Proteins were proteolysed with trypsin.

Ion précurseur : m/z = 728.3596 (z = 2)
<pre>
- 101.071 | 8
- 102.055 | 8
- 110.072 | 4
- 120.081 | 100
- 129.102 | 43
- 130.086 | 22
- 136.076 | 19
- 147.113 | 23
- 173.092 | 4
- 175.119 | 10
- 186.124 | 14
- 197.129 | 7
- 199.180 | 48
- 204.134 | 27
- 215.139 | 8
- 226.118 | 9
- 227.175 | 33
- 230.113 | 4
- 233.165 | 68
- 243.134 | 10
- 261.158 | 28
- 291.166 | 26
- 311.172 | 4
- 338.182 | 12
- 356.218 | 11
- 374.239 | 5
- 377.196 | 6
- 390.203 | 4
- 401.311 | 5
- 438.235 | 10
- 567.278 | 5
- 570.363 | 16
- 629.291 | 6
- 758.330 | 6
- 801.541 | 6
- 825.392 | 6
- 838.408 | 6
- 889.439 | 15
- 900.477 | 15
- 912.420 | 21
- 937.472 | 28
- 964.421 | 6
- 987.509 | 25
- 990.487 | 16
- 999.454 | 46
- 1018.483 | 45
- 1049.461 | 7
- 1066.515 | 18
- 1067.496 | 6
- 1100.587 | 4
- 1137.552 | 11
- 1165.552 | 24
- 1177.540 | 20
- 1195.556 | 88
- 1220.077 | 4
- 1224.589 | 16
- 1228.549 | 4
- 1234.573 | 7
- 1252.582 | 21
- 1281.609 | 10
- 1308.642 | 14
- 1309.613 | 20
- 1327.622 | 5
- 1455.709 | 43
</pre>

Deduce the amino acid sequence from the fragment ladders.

The precursor sits at m/z 728.3596 with charge 2+, so the neutral mass is 1454.705 Da.

Starting from water plus a proton (19.018), the y series reads from the C-terminus:
y1 147.113: +128.095 = K
y2 204.134: +57.021 = G
y3 291.166: +87.032 = S
y4 438.235: +147.069 = F
y5 567.278: +129.043 = E
y7 838.408: +271.130 = a gap (could be D + R, in either order)
y8 937.472: +99.064 = V
y9 1066.515: +129.043 = E
y10 1195.556: +129.041 = E
y11 1308.642: +113.086 = L/I
From the last y ion to the intact peptide (MH+): 147.07 = F

The b-ion series, read from the N-terminus, with a start of 1.007 (one proton):
b2 261.158: +260.151 = a gap (could be F + L/I, in either order)
b3 390.203: +129.045 = E
b(n) 889.439: +499.236 = a stretch that the mass alone does not identify
b(n) 1018.483: +129.044 = E
b(n) 1165.552: +147.069 = F
b(n) 1252.582: +87.030 = S
b(n) 1309.613: +57.031 = G
Interval from the last b ion to the full peptide (MH+ less H2O): 128.09 = K

Result: FLEEV{271.130}EFSGK, incomplete where a mass is shown. Each L may be isoleucine.

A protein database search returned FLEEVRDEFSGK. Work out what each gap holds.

RD weighs 271.128, for the gap of 271.130.
The whole peptide comes to 1454.704 Da, against 1454.705 measured.

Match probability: 0.99
Marked peaks: E immonium at 102.055, F immonium at 120.081, y1-H2O at 129.102, y1-NH3 at 130.086, y1 at 147.113, y2-H2O at 186.124, y2 at 204.134, internal-LE-CO at 215.139, a2 at 233.165, internal-LE at 243.134, b2 at 261.158, y3 at 291.166, b3 at 390.203, y4 at 438.235, y5 at 567.278, y7 at 838.408, b7 at 889.439, y8 at 937.472, a8 at 990.487, b8 at 1018.483, y9 at 1066.515, a9 at 1137.552, b9 at 1165.552, y10-H2O at 1177.540, y10 at 1195.556, a10 at 1224.589, b10-H2O at 1234.573, b10 at 1252.582, a11 at 1281.609, y11 at 1308.642, b11 at 1309.613, precursor at 1455.709